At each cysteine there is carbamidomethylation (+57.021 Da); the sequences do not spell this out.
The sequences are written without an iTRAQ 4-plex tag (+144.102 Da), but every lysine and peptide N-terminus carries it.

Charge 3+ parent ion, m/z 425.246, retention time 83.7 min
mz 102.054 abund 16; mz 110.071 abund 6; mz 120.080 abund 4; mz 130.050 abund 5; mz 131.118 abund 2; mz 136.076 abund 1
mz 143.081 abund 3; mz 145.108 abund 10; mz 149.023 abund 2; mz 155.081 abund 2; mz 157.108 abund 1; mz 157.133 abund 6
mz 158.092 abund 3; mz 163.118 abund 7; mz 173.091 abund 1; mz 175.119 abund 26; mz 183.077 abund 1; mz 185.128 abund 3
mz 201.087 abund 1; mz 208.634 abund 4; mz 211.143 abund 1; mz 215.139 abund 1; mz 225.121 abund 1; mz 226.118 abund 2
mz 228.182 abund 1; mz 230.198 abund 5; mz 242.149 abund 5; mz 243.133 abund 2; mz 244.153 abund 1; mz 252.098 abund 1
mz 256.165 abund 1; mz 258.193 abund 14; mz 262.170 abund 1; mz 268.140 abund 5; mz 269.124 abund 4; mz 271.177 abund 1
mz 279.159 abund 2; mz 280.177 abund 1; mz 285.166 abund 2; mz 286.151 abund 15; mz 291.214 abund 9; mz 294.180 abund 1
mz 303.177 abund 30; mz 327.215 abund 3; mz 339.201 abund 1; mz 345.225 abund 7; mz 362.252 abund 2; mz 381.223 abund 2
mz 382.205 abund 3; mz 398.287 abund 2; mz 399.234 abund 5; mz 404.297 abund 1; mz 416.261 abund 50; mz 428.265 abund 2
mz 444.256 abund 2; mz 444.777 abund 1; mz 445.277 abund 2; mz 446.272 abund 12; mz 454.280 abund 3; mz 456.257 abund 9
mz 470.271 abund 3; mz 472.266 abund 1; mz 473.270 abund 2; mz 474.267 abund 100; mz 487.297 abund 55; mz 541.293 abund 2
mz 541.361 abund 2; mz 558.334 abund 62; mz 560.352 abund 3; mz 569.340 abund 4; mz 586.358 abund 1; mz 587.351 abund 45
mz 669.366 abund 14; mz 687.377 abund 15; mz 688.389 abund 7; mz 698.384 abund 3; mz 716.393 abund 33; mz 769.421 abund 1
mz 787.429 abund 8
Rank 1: LSELEAALQR (prob. 99%)
PTMs: only the fixed ones
Theoretical neutral mass: 1272.7160 Da
Explained intensity: 85%
Backbone bonds with an ion: 9 of 9
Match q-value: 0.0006
From protein: Keratin, type II cytoskeletal 8 (KRT8, P05787)
Order not shown by the fragments: none
Peak labels:
immonium E: 102.05
internal AA: 143.08
tag ion: 145.11
y1-H2O: 157.11
internal AL-CO: 157.13
y1-NH3: 158.09
internal EA-CO: 173.09
y1: 175.12
internal EA-H2O: 183.08
internal AL: 185.13
internal EA: 201.09
y3++: 208.63
internal EL-CO: 215.14
internal EL-H2O: 225.12
a1: 230.20
internal LQ: 242.15
internal EL: 243.13
y4++: 244.15
internal AAL: 256.17
b1: 258.19
y2-H2O: 285.17
y2-NH3: 286.15
y2: 303.18
b2-H2O: 327.22
b2: 345.23
y3-NH3: 399.23
y3: 416.26
a3: 446.27
b3-H2O: 456.26
y4-NH3: 470.27
b3: 474.27
y4: 487.30
y5: 558.33
b4-H2O: 569.34
b4: 587.35
y6-H2O: 669.37
y6: 687.38
b5-H2O: 698.38
b5: 716.39
b6-H2O: 769.42
b6: 787.43

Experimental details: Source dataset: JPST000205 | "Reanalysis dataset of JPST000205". The sample was taken from Homo sapiens. The sample: strain: HCT116; material: cells; health: colorectal cancer; itraq mix: metastatic clone (116, 117) vs non-metastatic parent clone (114, 115). Digested with trypsin. Acquisition was done on LTQ Orbitrap Velos.